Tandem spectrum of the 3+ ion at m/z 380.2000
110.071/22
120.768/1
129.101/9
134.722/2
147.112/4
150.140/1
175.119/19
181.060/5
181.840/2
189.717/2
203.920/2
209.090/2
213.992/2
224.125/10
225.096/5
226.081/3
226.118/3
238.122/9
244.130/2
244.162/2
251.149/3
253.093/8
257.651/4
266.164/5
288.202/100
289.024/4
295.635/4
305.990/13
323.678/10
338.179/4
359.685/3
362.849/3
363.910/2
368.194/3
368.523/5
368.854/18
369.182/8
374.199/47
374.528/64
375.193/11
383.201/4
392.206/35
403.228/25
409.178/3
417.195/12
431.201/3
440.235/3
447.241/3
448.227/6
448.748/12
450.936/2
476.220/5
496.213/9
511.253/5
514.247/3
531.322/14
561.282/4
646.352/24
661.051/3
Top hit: QNLHDKDLR, probable, 90%
Monoisotopic mass: 1137.5891 Da | Error: -9.6 ppm | Bond coverage: 7 of 8 | Protein match: Endophilin-A1 (SH3GL2, Q99962) | Species: Homo sapiens | Order not fixed by the main ion series: Q1-N2
Annotation:
| m/z | ion |
|---|---|
| 110.071 | imm. H |
| 175.119 | y1 |
| 225.096 | b2-H2O |
| 226.081 | b2-NH3 |
| 238.122 | b4-H2O^2+ |
| 244.130 | int. DK |
| 251.149 | int. LH |
| 253.093 | int. HD |
| 257.651 | y4-NH3^2+ |
| 266.164 | y4^2+ |
| 288.202 | y2 |
| 295.635 | b5-H2O^2+ |
| 323.678 | y5^2+ |
| 338.179 | b3-H2O |
| 359.685 | b6-H2O^2+ |
| 374.199 | precursor-H2O^3+ |
| 374.528 | precursor-NH3^3+ |
| 383.201 | y6-H2O^2+ |
| 392.206 | y6^2+ |
| 403.228 | y3 |
| 417.195 | b7-H2O^2+ |
| 440.235 | y7-NH3^2+ |
| 448.748 | y7^2+ |
| 476.220 | b4-NH3 |
| 496.213 | int. HDKD |
| 531.322 | y4 |
| 646.352 | y5 |

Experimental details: In terms of species, the sample is from Homo sapiens. Tandem mass spectra were obtained by HCD.